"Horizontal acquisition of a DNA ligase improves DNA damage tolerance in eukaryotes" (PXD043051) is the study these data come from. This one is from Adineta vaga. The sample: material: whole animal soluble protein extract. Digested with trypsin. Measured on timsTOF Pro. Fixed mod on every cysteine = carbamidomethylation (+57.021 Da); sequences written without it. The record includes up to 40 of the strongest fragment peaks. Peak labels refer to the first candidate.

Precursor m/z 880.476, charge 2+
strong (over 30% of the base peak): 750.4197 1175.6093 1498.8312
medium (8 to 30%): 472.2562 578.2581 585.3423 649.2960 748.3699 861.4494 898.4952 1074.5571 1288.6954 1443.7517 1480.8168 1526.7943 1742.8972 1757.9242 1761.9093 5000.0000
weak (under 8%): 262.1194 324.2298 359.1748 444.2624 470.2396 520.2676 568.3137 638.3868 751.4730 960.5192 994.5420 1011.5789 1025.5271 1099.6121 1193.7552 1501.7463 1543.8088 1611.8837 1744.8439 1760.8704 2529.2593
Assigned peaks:
* 578.2581 = y5
* 649.2960 = y6 +A
* 748.3699 = y7 +V
* 861.4494 = y8 +I
* 960.5192 = y9 +V
* 1074.5571 = y10 +N
* 1175.6093 = y11 +T
* 1288.6954 = y12 +L
* 1498.8312 = y14 +PL
* 262.1194 = b2 +FN
* 359.1748 = b3 +P
* 472.2562 = b4 +L
* 585.3423 = b5 +L
* 1480.8168 = y14-18
* 568.3137 = b5-17
* 444.2624 = a4
* 324.2298 = int. PLL
* 638.3868 = int. PLLTNV
Best hit: FNPLLTNVIVAGMENK - 0.99
Modifications: none
Elemental formula: C79H130N20O23S
Intensity explained: 55%
Precursor neutral mass: 1758.937 Da
Residues the ladder does not order: F1-N2, G12-K16